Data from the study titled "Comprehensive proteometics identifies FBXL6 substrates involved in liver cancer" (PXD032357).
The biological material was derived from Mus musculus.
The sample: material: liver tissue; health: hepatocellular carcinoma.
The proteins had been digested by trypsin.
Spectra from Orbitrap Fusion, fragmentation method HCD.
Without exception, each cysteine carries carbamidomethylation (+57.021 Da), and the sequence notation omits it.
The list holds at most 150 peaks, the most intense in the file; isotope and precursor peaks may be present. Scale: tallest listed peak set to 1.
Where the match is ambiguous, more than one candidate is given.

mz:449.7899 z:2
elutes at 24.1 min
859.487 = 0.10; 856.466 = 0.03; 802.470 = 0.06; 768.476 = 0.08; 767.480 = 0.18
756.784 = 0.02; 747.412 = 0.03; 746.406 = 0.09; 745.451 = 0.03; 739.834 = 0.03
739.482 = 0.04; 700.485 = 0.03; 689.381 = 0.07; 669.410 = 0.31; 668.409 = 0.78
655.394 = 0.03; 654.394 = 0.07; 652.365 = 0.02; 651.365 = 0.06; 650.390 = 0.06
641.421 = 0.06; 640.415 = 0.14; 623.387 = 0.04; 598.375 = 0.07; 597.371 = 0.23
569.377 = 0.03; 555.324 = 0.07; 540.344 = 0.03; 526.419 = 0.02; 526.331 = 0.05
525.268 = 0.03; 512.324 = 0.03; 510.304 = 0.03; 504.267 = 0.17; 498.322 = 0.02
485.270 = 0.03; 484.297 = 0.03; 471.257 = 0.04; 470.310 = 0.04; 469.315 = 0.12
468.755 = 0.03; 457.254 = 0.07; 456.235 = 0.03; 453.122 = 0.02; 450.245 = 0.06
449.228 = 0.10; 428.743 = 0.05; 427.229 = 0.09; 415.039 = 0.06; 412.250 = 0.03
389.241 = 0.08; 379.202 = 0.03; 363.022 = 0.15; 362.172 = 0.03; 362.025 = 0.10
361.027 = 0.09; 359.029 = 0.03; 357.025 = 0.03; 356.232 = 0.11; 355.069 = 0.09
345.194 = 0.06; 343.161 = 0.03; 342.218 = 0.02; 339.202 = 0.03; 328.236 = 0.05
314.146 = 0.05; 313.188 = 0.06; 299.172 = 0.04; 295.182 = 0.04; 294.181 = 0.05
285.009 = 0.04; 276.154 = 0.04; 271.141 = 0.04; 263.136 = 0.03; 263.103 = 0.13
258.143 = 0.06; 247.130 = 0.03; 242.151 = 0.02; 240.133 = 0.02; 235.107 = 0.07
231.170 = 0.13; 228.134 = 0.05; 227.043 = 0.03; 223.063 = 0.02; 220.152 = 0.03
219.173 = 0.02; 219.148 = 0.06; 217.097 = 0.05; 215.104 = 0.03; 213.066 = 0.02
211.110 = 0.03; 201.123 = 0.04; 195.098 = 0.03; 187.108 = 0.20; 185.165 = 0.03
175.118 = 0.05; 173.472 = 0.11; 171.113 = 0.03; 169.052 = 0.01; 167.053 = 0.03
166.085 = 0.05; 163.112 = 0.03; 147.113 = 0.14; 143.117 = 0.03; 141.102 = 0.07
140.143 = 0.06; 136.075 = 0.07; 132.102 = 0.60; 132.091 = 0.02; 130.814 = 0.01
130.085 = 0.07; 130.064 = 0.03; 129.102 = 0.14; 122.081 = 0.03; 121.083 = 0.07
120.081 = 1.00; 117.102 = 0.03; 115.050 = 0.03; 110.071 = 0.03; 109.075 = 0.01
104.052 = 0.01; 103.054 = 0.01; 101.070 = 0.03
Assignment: K[GG]LLGAAVI
Certainty: 99%
Next best: -
PTMs: a diglycine remnant of ubiquitin on K1
Theoretical neutral mass: 897.5648 Da
Precursor mass error: +0.6 ppm
Bonds covered: 6 of 7
Protein match: Transmembrane protein 176A (Tmem176a, Q9DCS1)
Position in protein: 237-244
Measured neutral mass: 897.565 Da
Fragment matches:
  132.102 y1+
  231.170 y2+
  356.232 b2+
  469.315 b3+
  526.331 b4+
  597.371 b5+
  668.409 b6+
  767.480 b7+
  339.202 b2-NH3+
  650.390 b6-H2O+
  328.236 a2+
  569.377 a5+
  640.415 a6+
  739.482 a7+
  242.151 LGA internal
  299.172 GAAV internal
  313.188 LGAA internal
  598.375 b5+ isotope
  641.421 a6+ isotope
  669.410 b6+ isotope
  768.476 b7+ isotope